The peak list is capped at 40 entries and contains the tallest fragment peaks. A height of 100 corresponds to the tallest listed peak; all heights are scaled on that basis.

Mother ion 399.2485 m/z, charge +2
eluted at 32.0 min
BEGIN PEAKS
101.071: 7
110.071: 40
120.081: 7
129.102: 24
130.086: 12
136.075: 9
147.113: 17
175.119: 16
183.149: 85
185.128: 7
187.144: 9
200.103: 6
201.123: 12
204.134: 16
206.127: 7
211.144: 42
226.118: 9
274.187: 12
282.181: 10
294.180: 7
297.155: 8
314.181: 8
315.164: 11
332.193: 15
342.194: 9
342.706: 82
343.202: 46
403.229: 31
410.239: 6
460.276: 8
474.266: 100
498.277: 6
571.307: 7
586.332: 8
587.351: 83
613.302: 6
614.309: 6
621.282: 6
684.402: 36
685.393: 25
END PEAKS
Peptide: LPLAAQGK
Certainty: confident, 99%
Modifications: none
Formula: C36H64N10O10
Monoisotopic mass: 796.4807 Da
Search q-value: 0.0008
Protein: Ubiquitin-protein ligase E3A (UBE3A, Q05086)
Position in protein: 316-323
Residues whose order the peaks leave open: none
Peak labels:
BEGIN PEAKS
101.071: 7 = Imm-Q
110.071: 40 = ?
120.081: 7 = ?
129.102: 24 = y1-H2O
130.086: 12 = y1-NH3
136.075: 9 = ?
147.113: 17 = y1
175.119: 16 = ?
183.149: 85 = a2
185.128: 7 = LA internal
187.144: 9 = ?
200.103: 6 = AQ internal
201.123: 12 = ?
204.134: 16 = y2
206.127: 7 = ?
211.144: 42 = b2
226.118: 9 = ?
274.187: 12 = ?
282.181: 10 = PLA internal
294.180: 7 = y6++
297.155: 8 = ?
314.181: 8 = y3-H2O
315.164: 11 = y3-NH3
332.193: 15 = y3
342.194: 9 = ?
342.706: 82 = y7++
343.202: 46 = ?
403.229: 31 = y4
410.239: 6 = ?
460.276: 8 = ?
474.266: 100 = y5
498.277: 6 = ?
571.307: 7 = ?
586.332: 8 = ?
587.351: 83 = y6
613.302: 6 = ?
614.309: 6 = ?
621.282: 6 = ?
684.402: 36 = y7
685.393: 25 = ?
END PEAKS

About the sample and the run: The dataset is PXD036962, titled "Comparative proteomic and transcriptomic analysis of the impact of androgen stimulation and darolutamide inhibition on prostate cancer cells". The analysed material came from Homo sapiens. Androgen-sensitive VCaP prostate cancer cells were stimulated with the synthetic androgen R1881 and treated with the AR antagonist darolutamide, and profiled by label-free proteomics at two time points. The study compares protein responses with transcript responses to androgen stimulation and AR inhibition. The proteins had been digested by trypsin. Instrument: Q Exactive Plus (fragmentation by HCD).